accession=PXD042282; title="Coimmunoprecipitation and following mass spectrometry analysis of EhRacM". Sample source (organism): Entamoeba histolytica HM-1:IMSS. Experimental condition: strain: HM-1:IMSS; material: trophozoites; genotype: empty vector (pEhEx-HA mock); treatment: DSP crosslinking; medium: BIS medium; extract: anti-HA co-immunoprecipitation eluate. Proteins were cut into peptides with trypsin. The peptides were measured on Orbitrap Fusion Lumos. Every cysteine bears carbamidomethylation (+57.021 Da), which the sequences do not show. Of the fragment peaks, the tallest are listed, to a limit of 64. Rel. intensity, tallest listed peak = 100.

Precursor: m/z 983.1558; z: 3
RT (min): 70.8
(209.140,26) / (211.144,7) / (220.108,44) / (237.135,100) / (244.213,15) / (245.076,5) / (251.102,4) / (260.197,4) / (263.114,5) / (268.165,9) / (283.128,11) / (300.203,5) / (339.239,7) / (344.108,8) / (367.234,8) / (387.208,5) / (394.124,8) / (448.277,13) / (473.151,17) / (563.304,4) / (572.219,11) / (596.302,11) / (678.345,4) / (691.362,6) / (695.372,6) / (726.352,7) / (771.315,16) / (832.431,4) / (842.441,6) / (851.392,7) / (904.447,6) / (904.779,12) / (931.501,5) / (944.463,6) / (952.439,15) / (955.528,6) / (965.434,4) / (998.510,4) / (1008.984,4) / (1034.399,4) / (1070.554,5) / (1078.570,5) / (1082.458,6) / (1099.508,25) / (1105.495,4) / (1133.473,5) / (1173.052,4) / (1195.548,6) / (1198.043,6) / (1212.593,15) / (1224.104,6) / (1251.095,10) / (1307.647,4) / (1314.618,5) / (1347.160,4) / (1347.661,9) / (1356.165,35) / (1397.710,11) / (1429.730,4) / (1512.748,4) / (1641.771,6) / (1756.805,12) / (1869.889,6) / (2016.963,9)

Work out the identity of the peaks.
- 260.197: y2+
- 448.277: y4+
- 563.304: y5+
- 691.362: y7+
- 851.392: y8+
- 952.439: y9+
- 1099.508: y10+
- 1212.593: y11+
- 1397.710: y13+
- 1512.748: y14+
- 1641.771: y15+
- 1756.805: y16+
- 1869.889: y17+
- 2016.963: y18+
- 1008.984: y18++
- 1173.052: y21++
- 1251.095: y23++
- 1307.647: y24++
- 1356.165: y25++
- 904.447: y25+++
- 237.135: b2+
- 832.431: b8+
- 931.501: b9+
- 1078.570: b10+
- 998.510: b18++
- 1347.160: y25-H2O++
- 1347.661: y25-NH3++
- 209.140: a2+
- 211.144: internal-PL
- 245.076: internal-DE
- 268.165: internal-PLG
- 367.234: internal-PLGV
- 596.302: internal-PLGVND
- 904.779: y25+++ iso1

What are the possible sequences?
  VHPLGVNDVFIDEDGKIFTCGADSTIK | 0.99